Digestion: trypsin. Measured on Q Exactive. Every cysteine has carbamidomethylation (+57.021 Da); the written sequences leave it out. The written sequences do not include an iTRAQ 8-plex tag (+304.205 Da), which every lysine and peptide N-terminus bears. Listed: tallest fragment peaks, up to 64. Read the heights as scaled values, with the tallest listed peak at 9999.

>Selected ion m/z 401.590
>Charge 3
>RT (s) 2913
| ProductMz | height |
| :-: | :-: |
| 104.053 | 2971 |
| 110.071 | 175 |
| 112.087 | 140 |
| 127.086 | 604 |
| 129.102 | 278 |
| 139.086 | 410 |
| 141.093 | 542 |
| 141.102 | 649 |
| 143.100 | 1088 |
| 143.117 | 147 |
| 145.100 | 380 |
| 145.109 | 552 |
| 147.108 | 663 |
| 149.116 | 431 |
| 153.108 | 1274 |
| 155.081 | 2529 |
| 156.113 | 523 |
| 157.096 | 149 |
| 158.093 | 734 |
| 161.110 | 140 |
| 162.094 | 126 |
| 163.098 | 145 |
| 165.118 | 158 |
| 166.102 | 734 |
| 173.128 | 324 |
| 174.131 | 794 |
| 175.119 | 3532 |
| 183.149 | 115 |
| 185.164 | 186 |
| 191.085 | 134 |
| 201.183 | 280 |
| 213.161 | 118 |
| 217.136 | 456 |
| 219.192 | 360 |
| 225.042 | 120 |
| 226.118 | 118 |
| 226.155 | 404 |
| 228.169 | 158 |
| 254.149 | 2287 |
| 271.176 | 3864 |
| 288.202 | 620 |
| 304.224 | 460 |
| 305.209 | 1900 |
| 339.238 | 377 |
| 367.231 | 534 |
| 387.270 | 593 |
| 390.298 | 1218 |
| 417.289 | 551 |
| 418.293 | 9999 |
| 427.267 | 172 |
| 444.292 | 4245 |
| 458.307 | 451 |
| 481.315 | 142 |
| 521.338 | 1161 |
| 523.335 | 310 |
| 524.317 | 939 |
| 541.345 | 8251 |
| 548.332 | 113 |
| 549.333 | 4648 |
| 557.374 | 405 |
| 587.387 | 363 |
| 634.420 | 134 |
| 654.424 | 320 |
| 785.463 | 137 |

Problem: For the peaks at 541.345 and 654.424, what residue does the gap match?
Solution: Measured gap 113.079 versus residue mass 113.084: a match to leucine or isoleucine (L/I).

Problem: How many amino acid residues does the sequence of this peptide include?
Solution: 8 amino acid residues.

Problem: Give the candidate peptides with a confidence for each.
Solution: IMLPGVLR (confidence 0.99)

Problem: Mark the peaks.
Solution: {"175.119": "y1", "288.202": "y2", "387.270": "y3", "444.292": "y4", "541.345": "y5", "271.176": "y5^2", "654.424": "y6", "785.463": "y7", "418.293": "b1", "549.333": "b2", "158.093": "y1-NH3", "427.267": "y4-NH3", "524.317": "y5-NH3", "390.298": "a1", "521.338": "a2", "634.420": "a3", "127.086": "int PG-CO", "129.102": "int GV-CO", "155.081": "int PG", "157.096": "int GV", "185.164": "int VL-CO", "213.161": "int VL", "254.149": "int PGV", "367.231": "int LPGV", "104.053": "imm M", "112.087": "imm R-NH3", "305.209": "tag ion"}

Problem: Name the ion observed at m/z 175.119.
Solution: Identity of m/z 175.119: y1 - the last residue (R), charge 1+.

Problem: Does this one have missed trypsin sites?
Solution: Missed cleavages: none.

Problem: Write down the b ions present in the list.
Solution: b1 and b2.